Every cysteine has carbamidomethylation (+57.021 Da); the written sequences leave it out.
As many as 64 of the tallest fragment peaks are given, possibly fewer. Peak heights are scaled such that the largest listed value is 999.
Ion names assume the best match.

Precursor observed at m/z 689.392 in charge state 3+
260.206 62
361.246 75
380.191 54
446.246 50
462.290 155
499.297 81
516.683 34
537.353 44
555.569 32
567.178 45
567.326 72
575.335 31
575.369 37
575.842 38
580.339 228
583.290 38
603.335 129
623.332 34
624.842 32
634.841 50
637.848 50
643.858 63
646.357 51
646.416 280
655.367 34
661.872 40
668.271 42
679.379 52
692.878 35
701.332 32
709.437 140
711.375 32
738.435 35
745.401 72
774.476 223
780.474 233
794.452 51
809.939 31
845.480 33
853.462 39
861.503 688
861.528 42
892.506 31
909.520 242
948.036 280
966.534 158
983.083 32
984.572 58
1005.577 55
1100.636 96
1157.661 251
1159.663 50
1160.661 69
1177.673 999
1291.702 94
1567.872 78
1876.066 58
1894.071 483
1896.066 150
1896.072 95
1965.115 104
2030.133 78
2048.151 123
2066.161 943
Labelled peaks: 361.25 y3, 462.29 y4, 575.37 y5, 646.42 y6, 774.48 y7, 861.50 y8, 1100.64 y11, 1157.66 y12, 643.86 y13^2+, 679.38 y14^2+, 1567.87 y16, 1894.07 y19, 1965.12 y20, 499.30 b5, 709.44 b7, 780.47 b8, 909.52 b9, 966.53 b10, 603.34 b13^2+, 853.46 b18^2+, 634.84 y13-H2O^2+, 1876.07 y19-H2O, 892.51 b9-NH3, 637.85 b14-H2O^2+, 2066.16 parent
Peptide matches: {"TAGLRPLAEGGT(-18.01)VSQALTTLK": "probable"}
Calculated mass: 2065.1532 Da | Explained intensity: 58% | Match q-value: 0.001 | Protein: CarD-family transcriptional regulator (CCNA_00690, A0A0H3C7K7) | Location: 60-80 | Organism: Caulobacter vibrioides | Residues whose order the peaks leave open: G3-R5, P6-L7, G11-V13, T19-K21

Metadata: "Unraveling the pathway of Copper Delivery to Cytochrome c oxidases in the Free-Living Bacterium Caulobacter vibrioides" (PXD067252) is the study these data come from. The sample derives from Caulobacter vibrioides NA1000. The peptides come from proteins digested with trypsin. The measurements were made on timsTOF Pro.